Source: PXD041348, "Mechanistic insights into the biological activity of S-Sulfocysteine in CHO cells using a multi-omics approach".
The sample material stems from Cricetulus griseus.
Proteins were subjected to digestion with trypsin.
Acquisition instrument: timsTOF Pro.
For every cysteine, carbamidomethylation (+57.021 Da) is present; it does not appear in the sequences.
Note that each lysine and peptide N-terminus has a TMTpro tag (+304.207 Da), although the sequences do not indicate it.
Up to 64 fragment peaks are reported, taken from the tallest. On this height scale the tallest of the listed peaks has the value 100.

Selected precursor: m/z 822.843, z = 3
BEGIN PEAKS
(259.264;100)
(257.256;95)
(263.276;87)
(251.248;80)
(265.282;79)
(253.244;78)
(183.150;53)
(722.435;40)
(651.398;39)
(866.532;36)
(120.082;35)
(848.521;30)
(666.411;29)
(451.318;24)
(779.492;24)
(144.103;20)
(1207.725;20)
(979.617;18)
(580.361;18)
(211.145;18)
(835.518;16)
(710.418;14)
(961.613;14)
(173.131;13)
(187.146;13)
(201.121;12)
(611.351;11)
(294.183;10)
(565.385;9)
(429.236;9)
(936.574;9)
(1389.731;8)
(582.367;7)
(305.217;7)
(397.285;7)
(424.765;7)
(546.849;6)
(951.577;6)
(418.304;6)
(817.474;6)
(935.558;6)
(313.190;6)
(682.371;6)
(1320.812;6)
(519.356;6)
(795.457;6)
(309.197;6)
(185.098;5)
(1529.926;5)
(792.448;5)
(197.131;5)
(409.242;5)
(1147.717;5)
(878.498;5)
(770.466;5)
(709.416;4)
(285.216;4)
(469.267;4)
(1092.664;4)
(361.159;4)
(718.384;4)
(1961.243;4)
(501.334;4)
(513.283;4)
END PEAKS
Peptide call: LTFLSLLDLPLTIAAEK
Certainty: firm
Runners-up: none in contention
Chemical formula: C104[13C]14H198N20[15N]4O31
Monoisotopic mass: 2465.5006 Da
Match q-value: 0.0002
Neutral mass: 2465.507 Da
Assignments: 722.44 y4, 651.40 y3, 866.53 b5, 120.08 immonium F, 848.52 b5-18, 666.41 b3, 451.32 y1, 779.49 b4, 1207.73 b8, 979.62 b6, 580.36 y2, 835.52 y5, 961.61 b6-18, 429.24 int. SLLD, 936.57 y6, 418.30 b1, 1320.81 b9, 519.36 b2, 501.33 b2-18